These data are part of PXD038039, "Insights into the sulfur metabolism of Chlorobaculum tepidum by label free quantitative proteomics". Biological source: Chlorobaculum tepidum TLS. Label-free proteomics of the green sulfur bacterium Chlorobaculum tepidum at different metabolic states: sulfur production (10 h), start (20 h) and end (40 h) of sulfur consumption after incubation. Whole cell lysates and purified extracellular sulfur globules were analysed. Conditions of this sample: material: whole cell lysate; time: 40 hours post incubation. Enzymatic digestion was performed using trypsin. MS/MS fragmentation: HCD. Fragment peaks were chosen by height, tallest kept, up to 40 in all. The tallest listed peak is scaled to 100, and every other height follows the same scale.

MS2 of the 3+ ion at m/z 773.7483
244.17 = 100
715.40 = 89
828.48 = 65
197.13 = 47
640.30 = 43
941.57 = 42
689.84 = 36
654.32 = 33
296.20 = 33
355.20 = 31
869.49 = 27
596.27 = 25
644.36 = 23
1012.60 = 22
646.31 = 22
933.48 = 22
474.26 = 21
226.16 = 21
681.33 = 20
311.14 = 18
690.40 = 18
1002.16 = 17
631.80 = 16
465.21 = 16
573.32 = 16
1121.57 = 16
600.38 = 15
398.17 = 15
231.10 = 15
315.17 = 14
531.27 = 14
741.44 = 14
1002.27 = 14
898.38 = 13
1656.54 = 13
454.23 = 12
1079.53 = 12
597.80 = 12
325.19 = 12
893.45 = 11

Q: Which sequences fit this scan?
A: {"VPVVSHASTNSNNALLAAVTEPK": "firm, 99%"}

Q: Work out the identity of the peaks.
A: 244.17: y2, 474.26: y4, 573.32: y5, 644.36: y6, 715.40: y7, 828.48: y8, 941.57: y9, 1012.60: y10, 197.13: b2, 296.20: b3, 690.40: b7, 1079.53: b11, 654.32: b13(2+), 689.84: b14(2+), 226.16: y2-H2O, 355.20: y3-H2O, 531.27: b11-H2O(2+), 681.33: b14-NH3(2+), 231.10: TE internal

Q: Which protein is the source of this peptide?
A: Polysulfide reductase, subunit A, putative (CT0496, Q8KF36), residues 804 to 826.

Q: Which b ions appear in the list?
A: b2, b3, b7, b11, b13 and b14.

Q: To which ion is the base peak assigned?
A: It is y2 at m/z 244.17: the last 2 residues (PK), charge 1+.

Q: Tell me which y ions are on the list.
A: y2, y4, y5, y6, y7, y8, y9 and y10.